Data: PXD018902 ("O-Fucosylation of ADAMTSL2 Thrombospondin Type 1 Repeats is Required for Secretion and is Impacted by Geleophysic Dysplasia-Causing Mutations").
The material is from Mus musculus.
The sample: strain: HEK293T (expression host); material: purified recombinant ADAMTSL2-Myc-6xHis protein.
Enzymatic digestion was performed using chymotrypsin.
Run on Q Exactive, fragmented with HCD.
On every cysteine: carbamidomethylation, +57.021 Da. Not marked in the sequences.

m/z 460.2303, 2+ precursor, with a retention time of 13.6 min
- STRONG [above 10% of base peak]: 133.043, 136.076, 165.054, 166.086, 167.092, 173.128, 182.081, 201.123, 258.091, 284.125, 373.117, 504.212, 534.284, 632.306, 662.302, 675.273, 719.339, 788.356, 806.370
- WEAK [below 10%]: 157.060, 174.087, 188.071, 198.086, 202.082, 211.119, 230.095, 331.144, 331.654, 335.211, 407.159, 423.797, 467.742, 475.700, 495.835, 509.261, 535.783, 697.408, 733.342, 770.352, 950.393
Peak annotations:
* 133.043 = imm C(cam)
* 173.128 = a2
* 201.123 = b2
* 230.095 = internal-PC-CO
* 258.091 = internal-PC
* 373.117 = internal-PCD
* 407.159 = y3
* 504.212 = y4
* 632.306 = y5
* 719.339 = y6
* 770.352 = b7-H2O
* 788.356 = b7
* 806.370 = y7
Top candidate: ISSKPCDL [confident]
PTMs: only the fixed ones
Molecular formula: C38H66N10O14S
Monoisotopic mass: 918.4481 Da
Share of listed intensity explained: 56%
Bonds covered: 6 of 7
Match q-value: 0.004
Taxon: Mus musculus
Neutral mass: 918.446 Da
Termini: one end was not made by the enzyme
Residues whose order the peaks leave open: C6-D7